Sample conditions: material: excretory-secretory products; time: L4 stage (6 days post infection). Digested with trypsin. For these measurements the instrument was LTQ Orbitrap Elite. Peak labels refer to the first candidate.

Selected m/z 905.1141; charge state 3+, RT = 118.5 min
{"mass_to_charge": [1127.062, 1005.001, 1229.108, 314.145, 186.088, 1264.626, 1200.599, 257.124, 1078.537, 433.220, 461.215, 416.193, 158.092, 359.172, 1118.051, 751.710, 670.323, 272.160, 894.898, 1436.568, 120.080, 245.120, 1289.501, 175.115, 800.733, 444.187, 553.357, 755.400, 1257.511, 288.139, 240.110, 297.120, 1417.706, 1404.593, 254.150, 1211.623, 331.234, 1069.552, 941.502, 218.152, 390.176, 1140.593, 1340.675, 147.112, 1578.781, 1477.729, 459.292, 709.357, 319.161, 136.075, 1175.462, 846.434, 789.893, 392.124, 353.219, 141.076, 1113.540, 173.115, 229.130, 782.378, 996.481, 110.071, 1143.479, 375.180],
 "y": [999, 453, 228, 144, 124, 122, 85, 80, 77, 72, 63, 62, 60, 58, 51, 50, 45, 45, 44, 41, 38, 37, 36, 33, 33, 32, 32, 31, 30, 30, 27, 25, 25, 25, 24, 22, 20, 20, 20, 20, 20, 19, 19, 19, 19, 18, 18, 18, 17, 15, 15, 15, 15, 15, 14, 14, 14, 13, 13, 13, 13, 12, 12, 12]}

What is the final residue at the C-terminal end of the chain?
The residue is arginine (R).

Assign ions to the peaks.
110.07 imm(H)
120.08 imm(F)
136.08 imm(Y)
158.09 a2
186.09 b2
229.13 a3
257.12 b3
297.12 b4-17
314.15 b4
433.22 a5
444.19 b5-17
461.22 b5
553.36 y4
789.89 y13^2
846.43 y14^2
941.50 y7
996.48 y17-17^2
1005.00 y17^2
1069.55 y8
1078.54 y18^2
1118.05 y19-18^2
1127.06 y19^2
1140.59 y9
1200.60 y20^2
1211.62 y10
1229.11 y21^2
1264.63 y22^2
1340.68 y11
1477.73 y12
1578.78 y13

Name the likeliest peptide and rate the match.
  NAAGFPFPGYLTHEAAQWSDIHKR	almost certain

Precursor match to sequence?
The m/z calculates to 905.1138, so the error is +0.3 ppm.

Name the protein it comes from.
Apyrase-2 (apy-2, G4WZX8), residues 221 to 244.

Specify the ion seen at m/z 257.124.
m/z 257.124 is b3: the first 3 residues (NAA), charge 1+.

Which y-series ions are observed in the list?
y4, y7, y8, y9, y10, y11, y12, y13, y14, y17, y18, y19, y20, y21 and y22.